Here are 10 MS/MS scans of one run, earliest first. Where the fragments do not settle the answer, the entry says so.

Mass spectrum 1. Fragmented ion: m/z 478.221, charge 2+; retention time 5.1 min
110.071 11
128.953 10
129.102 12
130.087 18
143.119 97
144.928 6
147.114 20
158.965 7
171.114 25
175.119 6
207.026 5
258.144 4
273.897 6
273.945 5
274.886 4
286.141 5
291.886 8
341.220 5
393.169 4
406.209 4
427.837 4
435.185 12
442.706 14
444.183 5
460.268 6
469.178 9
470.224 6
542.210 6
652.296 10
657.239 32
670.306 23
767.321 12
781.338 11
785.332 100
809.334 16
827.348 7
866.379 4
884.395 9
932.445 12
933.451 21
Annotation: 147.11 y1, 470.22 y4, 670.31 y6, 785.33 y7, 393.17 y7^2+, 884.40 y8, 442.71 y8^2+, 171.11 b2, 286.14 b3, 809.33 b8, 129.10 y1-H2O, 130.09 y1-NH3, 652.30 y6-H2O, 767.32 y7-H2O, 143.12 a2, 258.14 a3, 781.34 a8
Top hit: AVDAETAEK with a sodium ion in place of a proton (+21.982 Da); the site is not settled
P(correct): 0.90
Taxon: Streptococcus sp.

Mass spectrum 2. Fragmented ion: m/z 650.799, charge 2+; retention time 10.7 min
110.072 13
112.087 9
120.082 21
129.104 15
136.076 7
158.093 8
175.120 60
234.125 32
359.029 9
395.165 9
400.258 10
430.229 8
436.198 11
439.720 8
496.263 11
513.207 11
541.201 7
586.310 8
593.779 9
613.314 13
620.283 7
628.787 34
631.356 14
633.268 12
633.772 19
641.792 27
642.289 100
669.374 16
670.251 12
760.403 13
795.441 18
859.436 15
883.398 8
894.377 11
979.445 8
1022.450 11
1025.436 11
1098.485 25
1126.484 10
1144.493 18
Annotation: 175.12 y1, 631.36 y5, 760.40 y6, 593.78 y9^2+, 541.20 b4, 670.25 b5, 1025.44 b8, 1126.48 b9, 158.09 y1-NH3, 1022.45 y8-NH3, 234.13 a2, 513.21 a4, 1098.49 a9, 641.79 prec-H2O^2+, 642.29 prec-NH3^2+, 112.09 R-NH3 immonium, 120.08 F immonium
Top hit: NFQEEQINTR, carrying a sodium ion in place of a proton (+21.982 Da) at an undetermined site
P(correct): 0.90
Taxon: Homo sapiens

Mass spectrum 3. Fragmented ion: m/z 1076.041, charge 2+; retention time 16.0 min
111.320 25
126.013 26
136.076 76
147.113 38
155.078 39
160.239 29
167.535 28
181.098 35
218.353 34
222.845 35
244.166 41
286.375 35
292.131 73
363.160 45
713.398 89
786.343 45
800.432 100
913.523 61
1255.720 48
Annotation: 713.40 y6, 800.43 y7, 913.52 y8, 1255.72 y11, 292.13 b2, 363.16 b3, 136.08 Y immonium
Top hit: YQAQSSTEQTLLSPSEKPR isolated at M+1
P(correct): 0.90
Formula: C91H148N26O34; Taxon: Homo sapiens

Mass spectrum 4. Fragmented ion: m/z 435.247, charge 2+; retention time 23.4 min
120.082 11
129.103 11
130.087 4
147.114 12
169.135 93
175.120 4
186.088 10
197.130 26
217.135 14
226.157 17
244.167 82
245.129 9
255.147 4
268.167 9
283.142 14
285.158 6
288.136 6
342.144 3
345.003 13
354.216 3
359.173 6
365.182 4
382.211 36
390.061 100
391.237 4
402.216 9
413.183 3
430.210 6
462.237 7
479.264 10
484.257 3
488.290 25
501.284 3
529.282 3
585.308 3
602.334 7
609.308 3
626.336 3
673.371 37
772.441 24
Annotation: 147.11 y1, 244.17 y2, 391.24 y3, 488.29 y4, 602.33 y5, 673.37 y6, 772.44 y7, 197.13 b2, 268.17 b3, 382.21 b4, 479.26 b5, 626.34 b6, 129.10 y1-H2O, 130.09 y1-NH3, 226.16 y2-H2O, 585.31 y5-NH3, 365.18 b4-NH3, 462.24 b5-NH3, 609.31 b6-NH3, 169.14 a2, 354.22 a4, 186.09 int(AN), 217.14 int(PF-CO), 245.13 int(PF), 283.14 int(ANP), 285.16 int(VAN), 359.17 int(NPF), 430.21 int(ANPF), 120.08 F immonium
Top hit: PVANPFPK
P(correct): 0.99
Formula: C42H64N10O10; Taxon: Homo sapiens; Peptide ends: one end was not made by the enzyme

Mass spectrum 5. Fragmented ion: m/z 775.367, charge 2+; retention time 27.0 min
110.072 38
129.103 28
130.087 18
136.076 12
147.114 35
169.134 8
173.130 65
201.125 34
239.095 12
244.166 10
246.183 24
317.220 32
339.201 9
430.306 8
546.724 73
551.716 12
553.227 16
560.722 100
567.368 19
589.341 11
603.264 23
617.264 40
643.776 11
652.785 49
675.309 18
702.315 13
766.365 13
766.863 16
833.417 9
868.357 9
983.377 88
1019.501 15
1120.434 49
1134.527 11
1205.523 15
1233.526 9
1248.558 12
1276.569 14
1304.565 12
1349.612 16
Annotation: 147.11 y1, 246.18 y2, 317.22 y3, 430.31 y4, 567.37 y5, 833.42 y7, 1019.50 y8, 1134.53 y9, 1248.56 y10, 1349.61 y11, 675.31 y11^2+, 201.13 b2, 868.36 b7, 983.38 b8, 1120.43 b9, 560.72 b9^2+, 1233.53 b10, 617.26 b10^2+, 1304.57 b11, 652.79 b11^2+, 702.32 b12^2+, 129.10 y1-H2O, 130.09 y1-NH3, 551.72 b9-H2O^2+, 643.78 b11-H2O^2+, 173.13 a2, 1205.52 a10, 1276.57 a11, 766.37 prec-H2O^2+, 766.86 prec-NH3^2+, 110.07 H immonium
Top hit: SLTNDWEDHLAVK + a sodium ion in place of a proton (+21.982 Da) (site open)
P(correct): 0.90

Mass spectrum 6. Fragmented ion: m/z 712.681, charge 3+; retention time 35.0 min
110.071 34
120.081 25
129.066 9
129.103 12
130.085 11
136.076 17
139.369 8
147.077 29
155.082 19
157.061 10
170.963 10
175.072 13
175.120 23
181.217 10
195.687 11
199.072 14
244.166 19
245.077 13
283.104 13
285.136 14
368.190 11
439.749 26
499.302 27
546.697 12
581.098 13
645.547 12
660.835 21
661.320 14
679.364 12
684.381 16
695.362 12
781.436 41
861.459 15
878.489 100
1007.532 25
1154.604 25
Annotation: 175.12 y1, 499.30 y4, 684.38 y6, 781.44 y7, 878.49 y8, 439.75 y8^2+, 1007.53 y9, 1154.60 y10, 175.07 b2, 861.46 y8-NH3, 157.06 b2-H2O, 147.08 a2, 245.08 int(ED), 285.14 int(HF), 110.07 H immonium, 120.08 F immonium
Top hit: SSEDEIALHFEPPNAPLNR
P(correct): 0.90
Formula: C93H142N26O32; Taxon: Homo sapiens; Peptide ends: one end was not made by the enzyme

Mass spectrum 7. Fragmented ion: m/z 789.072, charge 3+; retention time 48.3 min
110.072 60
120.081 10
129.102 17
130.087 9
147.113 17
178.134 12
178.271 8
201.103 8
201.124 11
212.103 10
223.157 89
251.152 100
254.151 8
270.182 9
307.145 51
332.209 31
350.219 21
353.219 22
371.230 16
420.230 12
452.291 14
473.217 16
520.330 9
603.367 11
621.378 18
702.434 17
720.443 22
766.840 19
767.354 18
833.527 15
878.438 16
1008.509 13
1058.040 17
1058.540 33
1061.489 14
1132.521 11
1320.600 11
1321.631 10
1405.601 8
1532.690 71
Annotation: nothing assigned
Top hit: no peptide assigned

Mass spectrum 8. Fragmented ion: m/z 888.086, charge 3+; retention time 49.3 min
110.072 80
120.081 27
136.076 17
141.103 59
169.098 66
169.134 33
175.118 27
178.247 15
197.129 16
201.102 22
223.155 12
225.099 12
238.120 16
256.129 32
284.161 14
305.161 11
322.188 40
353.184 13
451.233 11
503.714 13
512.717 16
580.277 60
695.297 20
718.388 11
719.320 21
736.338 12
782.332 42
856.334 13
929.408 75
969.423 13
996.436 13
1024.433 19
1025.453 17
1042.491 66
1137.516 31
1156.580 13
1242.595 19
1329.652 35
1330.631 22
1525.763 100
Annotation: 175.12 y1, 322.19 y2, 451.23 y3, 580.28 y4, 695.30 y5, 782.33 y6, 929.41 y7, 1042.49 y8, 1242.60 y10, 1329.65 y11, 1525.76 y13, 169.10 b2, 256.13 b3, 1024.43 b9, 512.72 b9^2+, 1137.52 b10, 305.16 y2-NH3, 1025.45 y8-NH3, 238.12 b3-H2O, 503.71 b9-H2O^2+, 141.10 a2, 996.44 a9, 169.13 int(PV-CO), 197.13 int(PV), 225.10 int(SH), 284.16 int(PVS), 110.07 H immonium, 120.08 F immonium, 136.08 Y immonium
Top hit: PASYSMYSHLPVSSLLFSDEEFR
P(correct): 0.99
Formula: C121H176N28O38S; Taxon: Homo sapiens; Peptide ends: one end was not made by the enzyme

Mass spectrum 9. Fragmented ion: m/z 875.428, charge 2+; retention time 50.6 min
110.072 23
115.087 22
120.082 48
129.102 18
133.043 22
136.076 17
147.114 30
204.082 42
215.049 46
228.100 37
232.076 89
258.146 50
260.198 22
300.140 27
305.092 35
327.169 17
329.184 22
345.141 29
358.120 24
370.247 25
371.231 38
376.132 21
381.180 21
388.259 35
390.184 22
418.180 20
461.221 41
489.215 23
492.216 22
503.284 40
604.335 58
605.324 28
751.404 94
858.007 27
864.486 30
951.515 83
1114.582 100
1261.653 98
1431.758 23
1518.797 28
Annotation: 147.11 y1, 260.20 y2, 388.26 y3, 503.28 y4, 604.34 y5, 751.40 y6, 864.49 y7, 951.52 y8, 1114.58 y9, 1261.65 y10, 1431.76 y12, 1518.80 y13, 232.08 b2, 376.13 b4, 489.22 b5, 129.10 y1-H2O, 370.25 y3-H2O, 371.23 y3-NH3, 358.12 b4-H2O, 204.08 a2, 461.22 a5, 258.15 int(SGL), 305.09 int(C[Carbamidomethyl]SG), 345.14 int(TDQ), 418.18 int(C[Carbamidomethyl]SGL), 120.08 F immonium, 133.04 C(cam) immonium, 136.08 Y immonium
Top hit: AC[Carbamidomethyl]SGLFYSIFTDQLK
P(correct): 0.99
Formula: C80H120N18O24S; Taxon: Homo sapiens; Peptide ends: one end was not made by the enzyme

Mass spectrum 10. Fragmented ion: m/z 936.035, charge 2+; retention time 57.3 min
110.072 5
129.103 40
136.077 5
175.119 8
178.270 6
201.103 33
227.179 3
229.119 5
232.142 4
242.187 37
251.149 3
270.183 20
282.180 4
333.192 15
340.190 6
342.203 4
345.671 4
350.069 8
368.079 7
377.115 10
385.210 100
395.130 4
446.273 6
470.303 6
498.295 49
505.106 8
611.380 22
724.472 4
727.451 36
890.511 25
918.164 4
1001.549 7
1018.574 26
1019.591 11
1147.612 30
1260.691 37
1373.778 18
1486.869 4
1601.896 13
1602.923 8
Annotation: 175.12 y1, 232.14 y2, 333.19 y3, 446.27 y4, 727.45 y7, 890.51 y8, 1018.57 y9, 1147.61 y10, 1260.69 y11, 1373.78 y12, 1486.87 y13, 1601.90 y14, 270.18 b2, 385.21 b3, 498.30 b4, 611.38 b5, 1001.55 y9-NH3, 129.10 a1, 242.19 a2, 470.30 a4, 229.12 int(LD), 282.18 int(PAL), 342.20 int(LDI), 136.08 Y immonium
Top hit: [Carbamidomethyl]-VLDILLEQYPALITGR
P(correct): 0.70

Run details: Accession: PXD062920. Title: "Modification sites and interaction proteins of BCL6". Sample origin: Homo sapiens. Conditions of this sample: material: BCL6 immunocomplex gel band; extract: BCL6 immunoprecipitation, in-gel trypsin digest; treatment: bait: BCL6. Protease for the digest: trypsin. Data were collected with HCD fragmentation on Orbitrap Fusion Lumos.